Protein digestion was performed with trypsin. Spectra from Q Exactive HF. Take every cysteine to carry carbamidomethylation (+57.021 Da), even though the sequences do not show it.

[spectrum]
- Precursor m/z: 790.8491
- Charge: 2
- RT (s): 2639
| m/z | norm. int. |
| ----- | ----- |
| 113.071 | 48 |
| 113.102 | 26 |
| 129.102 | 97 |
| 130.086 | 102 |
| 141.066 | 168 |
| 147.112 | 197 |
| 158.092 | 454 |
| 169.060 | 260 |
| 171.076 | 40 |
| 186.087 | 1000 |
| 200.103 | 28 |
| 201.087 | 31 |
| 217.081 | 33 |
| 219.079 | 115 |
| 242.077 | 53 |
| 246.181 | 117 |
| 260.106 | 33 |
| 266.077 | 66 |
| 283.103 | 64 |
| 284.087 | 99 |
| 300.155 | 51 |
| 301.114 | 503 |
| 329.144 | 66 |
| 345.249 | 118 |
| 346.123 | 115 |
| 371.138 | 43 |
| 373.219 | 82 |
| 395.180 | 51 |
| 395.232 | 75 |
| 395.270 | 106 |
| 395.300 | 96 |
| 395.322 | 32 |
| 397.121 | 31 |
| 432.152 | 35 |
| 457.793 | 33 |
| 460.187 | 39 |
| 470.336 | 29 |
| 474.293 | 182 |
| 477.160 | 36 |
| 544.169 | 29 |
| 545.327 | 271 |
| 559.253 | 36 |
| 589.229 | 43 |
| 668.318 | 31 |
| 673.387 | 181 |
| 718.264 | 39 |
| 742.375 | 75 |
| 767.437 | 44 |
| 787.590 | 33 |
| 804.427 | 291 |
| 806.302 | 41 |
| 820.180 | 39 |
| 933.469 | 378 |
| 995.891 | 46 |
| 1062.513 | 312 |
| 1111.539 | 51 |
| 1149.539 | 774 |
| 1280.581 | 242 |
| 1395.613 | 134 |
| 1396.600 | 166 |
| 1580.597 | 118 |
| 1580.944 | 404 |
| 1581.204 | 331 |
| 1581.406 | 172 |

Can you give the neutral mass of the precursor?
(m/z − 1.00728) × 2 = 1579.684 Da.

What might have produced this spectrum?
NADMSEEMQAEVVK
How sure: high

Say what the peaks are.
147.112	y1
246.181	y2
345.249	y3
474.293	y4
545.327	y5
673.387	y6
804.427	y7
933.469	y8
1062.513	y9
1149.539	y10
1280.581	y11
1395.613	y12
186.087	b2
301.114	b3
432.152	b4
129.102	y1-H2O
130.086	y1-NH3
169.060	b2-NH3
283.103	b3-H2O
284.087	b3-NH3
158.092	a2
200.103	int. QA
201.087	int. AE
217.081	int. SE
219.079	int. MS
260.106	int. MQ
300.155	int. AEV
329.144	int. QAE
346.123	int. SEE
460.187	int. EMQA
477.160	int. MSEE

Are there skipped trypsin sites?
None present.

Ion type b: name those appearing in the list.
b2, b3 and b4.

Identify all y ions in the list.
y1, y2, y3, y4, y5, y6, y7, y8, y9, y10, y11 and y12.

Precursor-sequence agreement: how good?
The calculated m/z comes out at 790.8502, for an error of -1.4 ppm.